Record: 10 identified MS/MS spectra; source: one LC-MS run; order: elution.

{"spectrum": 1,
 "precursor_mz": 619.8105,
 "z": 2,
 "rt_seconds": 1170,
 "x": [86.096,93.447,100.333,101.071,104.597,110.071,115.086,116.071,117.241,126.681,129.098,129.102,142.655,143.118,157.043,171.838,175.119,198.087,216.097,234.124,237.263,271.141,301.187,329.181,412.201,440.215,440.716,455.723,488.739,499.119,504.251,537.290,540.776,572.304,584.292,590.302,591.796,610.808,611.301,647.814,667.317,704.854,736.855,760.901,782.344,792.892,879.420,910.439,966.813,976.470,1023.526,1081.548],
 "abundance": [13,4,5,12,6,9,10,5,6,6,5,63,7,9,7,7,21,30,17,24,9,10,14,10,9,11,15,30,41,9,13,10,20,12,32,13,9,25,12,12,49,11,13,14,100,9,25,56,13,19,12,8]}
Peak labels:
m/z 175.119: y1
m/z 504.251: y4
m/z 667.317: y5
m/z 782.344: y6
m/z 910.439: y7
m/z 455.723: y7(2+)
m/z 1023.526: y8
m/z 540.776: y9(2+)
m/z 584.292: y10(2+)
m/z 216.097: b3
m/z 329.181: b4
m/z 572.304: b6
m/z 198.087: b3-H2O
m/z 301.187: a4
m/z 610.808: precursor-H2O(2+)
m/z 611.301: precursor-NH3(2+)
m/z 86.096: imm. L/I
Candidate peptides:
#1 ASGLKDYNTNR	0.99

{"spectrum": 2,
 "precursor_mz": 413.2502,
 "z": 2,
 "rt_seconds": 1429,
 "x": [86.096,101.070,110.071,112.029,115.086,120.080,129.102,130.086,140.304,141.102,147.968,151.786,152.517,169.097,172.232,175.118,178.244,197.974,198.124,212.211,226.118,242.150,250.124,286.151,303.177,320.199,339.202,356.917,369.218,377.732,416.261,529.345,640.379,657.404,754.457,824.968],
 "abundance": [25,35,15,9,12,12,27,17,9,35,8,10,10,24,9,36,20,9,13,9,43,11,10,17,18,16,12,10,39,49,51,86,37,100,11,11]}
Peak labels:
m/z 175.118: y1
m/z 303.177: y2
m/z 416.261: y3
m/z 529.345: y4
m/z 657.404: y5
m/z 754.457: y6
m/z 377.732: y6(2+)
m/z 169.097: b2
m/z 286.151: y2-NH3
m/z 640.379: y5-NH3
m/z 369.218: y6-NH3(2+)
m/z 141.102: a2
m/z 198.124: internal-PQ-CO
m/z 226.118: internal-PQ
m/z 242.150: internal-QI
m/z 339.202: internal-PQI
m/z 86.096: imm. L/I
m/z 101.070: imm. Q
Candidate peptides:
#1 APQIIQR	0.99

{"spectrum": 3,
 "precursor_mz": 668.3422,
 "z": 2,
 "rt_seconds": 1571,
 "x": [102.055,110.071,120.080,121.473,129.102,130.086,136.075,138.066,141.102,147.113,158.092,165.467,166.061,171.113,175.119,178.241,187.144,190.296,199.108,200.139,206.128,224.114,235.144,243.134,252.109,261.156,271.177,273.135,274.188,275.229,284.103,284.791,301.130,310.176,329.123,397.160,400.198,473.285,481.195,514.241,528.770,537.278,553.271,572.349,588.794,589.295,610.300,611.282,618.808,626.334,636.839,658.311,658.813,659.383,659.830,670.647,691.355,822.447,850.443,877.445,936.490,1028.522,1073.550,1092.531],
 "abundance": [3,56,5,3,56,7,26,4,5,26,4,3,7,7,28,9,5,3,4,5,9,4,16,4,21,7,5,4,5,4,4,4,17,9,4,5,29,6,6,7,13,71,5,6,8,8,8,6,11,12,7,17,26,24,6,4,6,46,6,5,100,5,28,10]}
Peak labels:
m/z 175.119: y1
m/z 473.285: y4
m/z 572.349: y5
m/z 659.383: y6
m/z 822.447: y7
m/z 936.490: y8
m/z 1073.550: y9
m/z 537.278: y9(2+)
m/z 618.808: y10(2+)
m/z 400.198: b3
m/z 514.241: b4
m/z 158.092: y1-NH3
m/z 271.177: y2-NH3
m/z 528.770: y9-NH3(2+)
m/z 610.300: y10-NH3(2+)
m/z 235.144: a2
m/z 659.830: precursor-NH3(2+)
m/z 224.114: internal-HN-CO
m/z 252.109: internal-HN
m/z 273.135: internal-YH-CO
m/z 301.130: internal-YH
m/z 110.071: imm. H
m/z 136.075: imm. Y
Candidate peptides:
#1 VYHNYSVNALR	0.99

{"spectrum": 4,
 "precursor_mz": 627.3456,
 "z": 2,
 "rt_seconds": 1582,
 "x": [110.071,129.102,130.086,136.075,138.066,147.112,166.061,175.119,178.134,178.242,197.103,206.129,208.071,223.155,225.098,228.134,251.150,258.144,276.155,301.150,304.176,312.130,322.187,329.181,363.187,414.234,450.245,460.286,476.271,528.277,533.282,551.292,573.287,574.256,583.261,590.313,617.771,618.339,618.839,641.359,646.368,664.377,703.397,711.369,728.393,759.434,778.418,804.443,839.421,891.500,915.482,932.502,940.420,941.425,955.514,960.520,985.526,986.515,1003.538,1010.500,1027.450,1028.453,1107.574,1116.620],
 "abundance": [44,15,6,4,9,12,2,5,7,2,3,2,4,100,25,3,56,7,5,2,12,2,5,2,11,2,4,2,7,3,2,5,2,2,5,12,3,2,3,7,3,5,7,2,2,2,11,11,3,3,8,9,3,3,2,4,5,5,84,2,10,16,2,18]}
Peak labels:
m/z 147.112: y1
m/z 276.155: y2
m/z 363.187: y3
m/z 476.271: y4
m/z 590.313: y5
m/z 703.397: y6
m/z 804.443: y7
m/z 932.502: y8
m/z 1003.538: y9
m/z 1116.620: y10
m/z 251.150: b2
m/z 322.187: b3
m/z 450.245: b4
m/z 551.292: b5
m/z 664.377: b6
m/z 778.418: b7
m/z 891.500: b8
m/z 1107.574: b10
m/z 129.102: y1-H2O
m/z 130.086: y1-NH3
m/z 258.144: y2-H2O
m/z 573.287: y5-NH3
m/z 915.482: y8-NH3
m/z 985.526: y9-H2O
m/z 986.515: y9-NH3
m/z 304.176: b3-H2O
m/z 533.282: b5-H2O
m/z 646.368: b6-H2O
m/z 960.520: b9-H2O
m/z 223.155: a2
m/z 618.339: precursor-H2O(2+)
m/z 228.134: internal-LN
m/z 301.150: internal-AQT
m/z 329.181: internal-TLN
m/z 414.234: internal-IAQT
m/z 110.071: imm. H
m/z 618.839: precursor-H2O(2+) 13C
Candidate peptides:
#1 HIAQTLNLSEK	0.99

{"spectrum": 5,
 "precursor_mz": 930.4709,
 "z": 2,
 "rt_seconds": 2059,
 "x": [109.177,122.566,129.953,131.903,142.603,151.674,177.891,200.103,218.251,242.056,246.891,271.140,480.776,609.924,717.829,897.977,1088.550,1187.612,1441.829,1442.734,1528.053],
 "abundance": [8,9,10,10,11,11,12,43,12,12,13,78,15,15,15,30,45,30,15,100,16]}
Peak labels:
m/z 1088.550: y11
m/z 1187.612: y12
m/z 1442.734: y15
m/z 200.103: b2
m/z 271.140: b3
Candidate peptides:
#1 AQAFPSAVSANGNVVTGNR	0.90

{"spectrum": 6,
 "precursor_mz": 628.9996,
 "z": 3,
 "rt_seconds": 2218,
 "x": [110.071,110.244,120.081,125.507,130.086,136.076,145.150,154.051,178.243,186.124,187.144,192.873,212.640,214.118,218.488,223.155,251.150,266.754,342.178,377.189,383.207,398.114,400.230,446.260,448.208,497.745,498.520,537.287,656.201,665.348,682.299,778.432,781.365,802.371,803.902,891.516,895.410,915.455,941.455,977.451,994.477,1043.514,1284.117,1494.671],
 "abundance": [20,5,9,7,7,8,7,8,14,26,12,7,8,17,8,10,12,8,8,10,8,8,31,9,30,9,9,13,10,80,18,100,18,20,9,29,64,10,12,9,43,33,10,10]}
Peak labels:
m/z 400.230: y3
m/z 537.287: y4
m/z 665.348: y6
m/z 778.432: y7
m/z 891.516: y8
m/z 446.260: y8(2+)
m/z 682.299: b7
m/z 781.365: b8
m/z 895.410: b9
m/z 448.208: b9(2+)
m/z 994.477: b10
m/z 497.745: b10(2+)
m/z 383.207: y3-NH3
m/z 977.451: b10-NH3
m/z 110.071: imm. H
Candidate peptides:
#1 AGMHADVVNVILGAHPQR	0.90
Likely interfering peptide: NVGAISFYTER (2+), giving b2 214.118, b4 342.178, y6 802.371, y7 915.455, y9 1043.514

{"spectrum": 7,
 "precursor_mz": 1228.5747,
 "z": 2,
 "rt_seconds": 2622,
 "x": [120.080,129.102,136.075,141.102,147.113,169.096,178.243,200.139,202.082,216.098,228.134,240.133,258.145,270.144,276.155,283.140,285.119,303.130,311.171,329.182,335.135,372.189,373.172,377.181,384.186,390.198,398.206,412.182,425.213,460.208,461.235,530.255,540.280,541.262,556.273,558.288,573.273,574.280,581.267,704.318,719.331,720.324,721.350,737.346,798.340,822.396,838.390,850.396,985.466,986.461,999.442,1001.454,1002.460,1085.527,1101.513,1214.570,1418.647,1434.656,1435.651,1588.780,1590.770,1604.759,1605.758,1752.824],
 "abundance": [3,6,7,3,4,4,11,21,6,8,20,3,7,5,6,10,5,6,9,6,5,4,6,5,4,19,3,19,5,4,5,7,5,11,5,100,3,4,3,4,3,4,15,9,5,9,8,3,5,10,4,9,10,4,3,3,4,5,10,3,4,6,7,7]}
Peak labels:
m/z 1002.460: y8
m/z 1101.513: y9
m/z 1435.651: y12
m/z 1605.758: y14
m/z 1752.824: y15
m/z 228.134: b2
m/z 329.182: b3
m/z 530.255: b5
m/z 704.318: b7
m/z 460.208: y4-H2O
m/z 720.324: y6-H2O
m/z 1418.647: y12-NH3
m/z 311.171: b3-H2O
m/z 425.213: b4-H2O
m/z 200.139: a2
m/z 285.119: internal-TNS-H2O
m/z 303.130: internal-TNS
m/z 335.135: internal-GYN
m/z 377.181: internal-YNV
m/z 120.080: imm. F
m/z 136.075: imm. Y
Candidate peptides:
#1 NLTNSSSFGLGYNVYTYPSSER	0.90

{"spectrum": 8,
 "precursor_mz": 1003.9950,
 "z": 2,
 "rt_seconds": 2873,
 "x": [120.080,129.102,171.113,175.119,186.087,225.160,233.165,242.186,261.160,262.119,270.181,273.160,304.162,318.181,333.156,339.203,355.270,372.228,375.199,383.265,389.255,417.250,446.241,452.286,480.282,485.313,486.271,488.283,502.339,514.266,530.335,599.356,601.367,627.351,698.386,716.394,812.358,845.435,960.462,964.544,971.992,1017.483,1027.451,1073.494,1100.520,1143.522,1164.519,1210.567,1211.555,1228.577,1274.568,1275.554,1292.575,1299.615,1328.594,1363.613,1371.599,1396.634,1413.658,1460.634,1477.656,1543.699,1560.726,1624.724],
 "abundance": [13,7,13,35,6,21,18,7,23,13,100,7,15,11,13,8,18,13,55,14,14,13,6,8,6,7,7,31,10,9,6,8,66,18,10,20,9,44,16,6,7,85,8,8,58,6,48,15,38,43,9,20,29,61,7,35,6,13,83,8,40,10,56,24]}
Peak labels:
m/z 175.119: y1
m/z 304.162: y2
m/z 375.199: y3
m/z 488.283: y4
m/z 601.367: y5
m/z 716.394: y6
m/z 845.435: y7
m/z 960.462: y8
m/z 1017.483: y9
m/z 1164.519: y10
m/z 1292.575: y11
m/z 1363.613: y12
m/z 1477.656: y13
m/z 1624.724: y14
m/z 171.113: b2
m/z 270.181: b3
m/z 383.265: b4
m/z 530.335: b5
m/z 1100.520: y10-CH4SO
m/z 1228.577: y11-CH4SO
m/z 1275.554: y11-NH3
m/z 1299.615: y12-CH4SO
m/z 1413.658: y13-CH4SO
m/z 1460.634: y13-NH3
m/z 1560.726: y14-CH4SO
m/z 627.351: b6-NH3
m/z 698.386: b7-NH3
m/z 1274.568: b12-NH3
m/z 242.186: a3
m/z 355.270: a4
m/z 502.339: a5
m/z 971.992: precursor-CH4SO(2+)
m/z 186.087: internal-NA
m/z 233.165: internal-LF-CO
m/z 261.160: internal-LF
m/z 262.119: internal-FN
m/z 333.156: internal-FNA
m/z 417.250: internal-GVLF
m/z 446.241: internal-LFNA
m/z 120.080: imm. F
Candidate peptides:
#1 LGVLFNAQM[Oxidation]GDEDLLAER	0.99

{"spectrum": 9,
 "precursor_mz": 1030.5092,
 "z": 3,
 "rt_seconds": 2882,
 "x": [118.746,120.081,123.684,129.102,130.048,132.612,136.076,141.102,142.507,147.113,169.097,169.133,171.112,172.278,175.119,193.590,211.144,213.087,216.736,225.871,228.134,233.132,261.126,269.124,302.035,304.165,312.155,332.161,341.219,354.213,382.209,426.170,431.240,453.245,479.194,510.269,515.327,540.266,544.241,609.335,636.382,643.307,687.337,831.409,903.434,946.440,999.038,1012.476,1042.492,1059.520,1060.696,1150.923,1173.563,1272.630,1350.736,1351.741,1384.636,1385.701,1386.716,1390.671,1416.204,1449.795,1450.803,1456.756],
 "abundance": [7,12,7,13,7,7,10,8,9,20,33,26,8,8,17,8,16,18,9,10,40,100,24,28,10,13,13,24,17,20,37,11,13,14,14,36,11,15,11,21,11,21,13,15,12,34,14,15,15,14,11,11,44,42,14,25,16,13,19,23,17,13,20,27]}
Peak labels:
m/z 147.113: y1
m/z 431.240: y3
m/z 831.409: y7
m/z 946.440: y8
m/z 1059.520: y9
m/z 1173.563: y10
m/z 1272.630: y11
m/z 1456.756: y13
m/z 261.126: b2
m/z 903.434: b8
m/z 129.102: y1-H2O
m/z 1042.492: y9-NH3
m/z 233.132: a2
m/z 312.155: internal-PDV
m/z 332.161: internal-PAY
m/z 540.266: internal-PDVVE
m/z 544.241: internal-PAYPD
m/z 643.307: internal-PAYPDV
m/z 120.081: imm. F
m/z 136.076: imm. Y
Candidate peptides:
#1 M[Oxidation]IPAYPDVVETSSNLAIVNIDANNTHFK	0.90

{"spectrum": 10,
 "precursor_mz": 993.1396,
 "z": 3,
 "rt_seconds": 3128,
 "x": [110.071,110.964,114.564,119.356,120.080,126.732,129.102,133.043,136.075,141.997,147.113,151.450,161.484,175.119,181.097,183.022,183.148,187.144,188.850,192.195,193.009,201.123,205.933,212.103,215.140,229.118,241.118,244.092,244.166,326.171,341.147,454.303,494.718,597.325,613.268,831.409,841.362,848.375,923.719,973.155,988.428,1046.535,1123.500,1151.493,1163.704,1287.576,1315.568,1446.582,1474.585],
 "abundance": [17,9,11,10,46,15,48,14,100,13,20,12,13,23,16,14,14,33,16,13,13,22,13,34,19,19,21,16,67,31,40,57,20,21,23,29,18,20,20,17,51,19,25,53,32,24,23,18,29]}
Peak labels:
m/z 147.113: y1
m/z 244.166: y2
m/z 454.303: y4
m/z 1163.704: y11
m/z 613.268: b5
m/z 841.362: b7
m/z 988.428: b8
m/z 494.718: b8(2+)
m/z 1151.493: b9
m/z 1474.585: b11
m/z 129.102: y1-H2O
m/z 1123.500: a9
m/z 1446.582: a11
m/z 201.123: internal-IS
m/z 212.103: internal-PN
m/z 229.118: internal-LD
m/z 244.092: internal-NE
m/z 326.171: internal-PLD
m/z 341.147: internal-PNE
m/z 597.325: internal-PLDISA
m/z 110.071: imm. H
m/z 120.080: imm. F
m/z 133.043: imm. C(cam)
m/z 136.075: imm. Y
Candidate peptides:
#1 HFDVNNNFYYC[Carbamidomethyl]PNEPLDISAIPLPK	0.90

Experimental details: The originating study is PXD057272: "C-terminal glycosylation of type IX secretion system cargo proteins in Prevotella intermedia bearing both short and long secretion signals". Sample species: Prevotella intermedia ATCC 25611 = DSM 20706. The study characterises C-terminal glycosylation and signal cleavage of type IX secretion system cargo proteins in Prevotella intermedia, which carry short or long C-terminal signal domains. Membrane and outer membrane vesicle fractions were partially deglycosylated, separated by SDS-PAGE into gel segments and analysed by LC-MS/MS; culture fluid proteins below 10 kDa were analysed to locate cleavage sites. Experimental condition: strain: ATCC 25611; medium: brain-heart infusion and tryptic soy broth with hemin, vitamin K and cysteine; time: 24 h growth. Digestion enzyme: trypsin. Acquisition instrument: Orbitrap Fusion Lumos.